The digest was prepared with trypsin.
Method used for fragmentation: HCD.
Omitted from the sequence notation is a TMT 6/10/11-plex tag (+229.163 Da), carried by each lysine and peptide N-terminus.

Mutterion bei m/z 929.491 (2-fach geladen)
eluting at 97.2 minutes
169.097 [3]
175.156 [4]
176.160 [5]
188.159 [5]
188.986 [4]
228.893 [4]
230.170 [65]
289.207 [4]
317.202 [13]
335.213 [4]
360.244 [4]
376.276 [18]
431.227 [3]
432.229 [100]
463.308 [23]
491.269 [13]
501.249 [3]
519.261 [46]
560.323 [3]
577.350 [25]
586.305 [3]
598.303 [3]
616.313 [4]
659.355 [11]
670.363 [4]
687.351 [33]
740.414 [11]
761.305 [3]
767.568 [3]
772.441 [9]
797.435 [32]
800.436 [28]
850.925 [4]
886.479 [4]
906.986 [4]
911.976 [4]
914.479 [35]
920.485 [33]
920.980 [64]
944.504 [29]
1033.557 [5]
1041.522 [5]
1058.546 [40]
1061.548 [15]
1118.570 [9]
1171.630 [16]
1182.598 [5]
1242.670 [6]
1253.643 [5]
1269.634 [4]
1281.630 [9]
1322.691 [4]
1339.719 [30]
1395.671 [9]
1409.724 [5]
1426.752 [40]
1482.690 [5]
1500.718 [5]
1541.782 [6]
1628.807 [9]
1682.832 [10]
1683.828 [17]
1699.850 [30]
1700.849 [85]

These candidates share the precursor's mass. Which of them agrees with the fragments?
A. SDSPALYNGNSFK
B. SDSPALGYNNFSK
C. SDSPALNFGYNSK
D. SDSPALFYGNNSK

Final answer: C, SDSPALNFGYNSK.

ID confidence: 0.99
Explained peaks: 169.10 int. PA, 230.17 tag ion, 289.21 a1, 317.20 b1, 376.28 y1, 432.23 b2, 463.31 y2, 491.27 a3, 501.25 b3-H2O, 519.26 b3, 560.32 y3-NH3, 577.35 y3, 598.30 b4-H2O, 616.31 b4, 659.36 a5, 670.36 y10++, 687.35 b5, 740.41 y4, 772.44 a6, 797.44 y5, 800.44 b6, 886.48 a7, 914.48 b7, 920.49 p-H2O++, 920.98 p-NH3++, 944.50 y6, 1033.56 a8, 1041.52 y7-NH3, 1058.55 y7, 1061.55 b8, 1118.57 b9, 1171.63 y8, 1242.67 y9, 1253.64 a10, 1281.63 b10, 1322.69 y10-NH3, 1339.72 y10, 1395.67 b11, 1409.72 y11-NH3, 1426.75 y11, 1541.78 y12